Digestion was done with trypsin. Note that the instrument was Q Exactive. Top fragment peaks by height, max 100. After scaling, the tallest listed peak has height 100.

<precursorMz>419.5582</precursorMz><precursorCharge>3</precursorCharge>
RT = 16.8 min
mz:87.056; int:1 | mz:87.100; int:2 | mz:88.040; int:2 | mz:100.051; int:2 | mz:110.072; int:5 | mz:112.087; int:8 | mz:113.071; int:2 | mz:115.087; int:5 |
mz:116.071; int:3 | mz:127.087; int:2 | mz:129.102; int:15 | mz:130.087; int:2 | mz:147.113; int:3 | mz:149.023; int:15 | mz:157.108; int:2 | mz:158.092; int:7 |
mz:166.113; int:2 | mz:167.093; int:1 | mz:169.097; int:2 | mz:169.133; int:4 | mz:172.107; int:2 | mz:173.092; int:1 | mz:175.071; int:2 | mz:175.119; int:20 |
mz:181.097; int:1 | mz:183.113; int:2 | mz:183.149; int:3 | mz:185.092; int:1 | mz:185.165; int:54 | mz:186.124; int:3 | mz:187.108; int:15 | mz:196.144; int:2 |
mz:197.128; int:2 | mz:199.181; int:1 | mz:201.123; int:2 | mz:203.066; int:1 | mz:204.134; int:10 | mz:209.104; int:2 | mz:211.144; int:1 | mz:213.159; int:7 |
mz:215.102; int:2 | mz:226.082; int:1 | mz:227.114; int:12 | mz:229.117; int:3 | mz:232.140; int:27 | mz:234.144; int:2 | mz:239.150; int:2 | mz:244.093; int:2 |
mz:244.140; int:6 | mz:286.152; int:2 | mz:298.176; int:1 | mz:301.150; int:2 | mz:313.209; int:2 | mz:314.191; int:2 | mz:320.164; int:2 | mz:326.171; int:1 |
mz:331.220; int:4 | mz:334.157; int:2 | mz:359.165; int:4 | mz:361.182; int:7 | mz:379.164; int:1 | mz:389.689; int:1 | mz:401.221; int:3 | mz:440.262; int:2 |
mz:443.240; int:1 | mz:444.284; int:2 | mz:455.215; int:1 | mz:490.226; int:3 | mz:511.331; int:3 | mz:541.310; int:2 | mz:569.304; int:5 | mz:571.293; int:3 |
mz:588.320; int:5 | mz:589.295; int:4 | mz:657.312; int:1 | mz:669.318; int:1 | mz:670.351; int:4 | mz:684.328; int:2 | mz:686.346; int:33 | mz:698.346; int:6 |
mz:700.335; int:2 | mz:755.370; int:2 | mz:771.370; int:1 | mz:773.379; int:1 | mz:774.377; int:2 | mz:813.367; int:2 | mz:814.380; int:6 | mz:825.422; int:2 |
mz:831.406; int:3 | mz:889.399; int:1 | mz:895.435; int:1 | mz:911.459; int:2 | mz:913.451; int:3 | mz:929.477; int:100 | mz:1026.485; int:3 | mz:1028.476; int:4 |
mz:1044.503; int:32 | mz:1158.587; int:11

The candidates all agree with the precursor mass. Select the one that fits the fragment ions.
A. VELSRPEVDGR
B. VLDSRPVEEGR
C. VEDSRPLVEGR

Choice B (VLDSRPVEEGR).

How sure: secure, 99%
Annotation:
88.04  D immonium
112.09  R-NH3 immonium
157.11  y1-H2O
158.09  y1-NH3
169.13  internal PV-CO
175.07  internal DS-CO
175.12  y1
181.10  y3²⁺
185.17  a2
197.13  internal PV
201.12  internal LD-CO
203.07  internal DS
213.16  b2
229.12  internal LD
232.14  y2
244.14  internal SR
326.17  internal PVE
359.17  internal DSR
361.18  y3
440.26  internal SRPV
455.22  internal PVEE
490.23  y4
589.30  y5
669.32  y6-NH3
686.35  y6
825.42  y7-NH3
911.46  y8-H2O
929.48  y8
1026.49  y9-H2O
1044.50  y9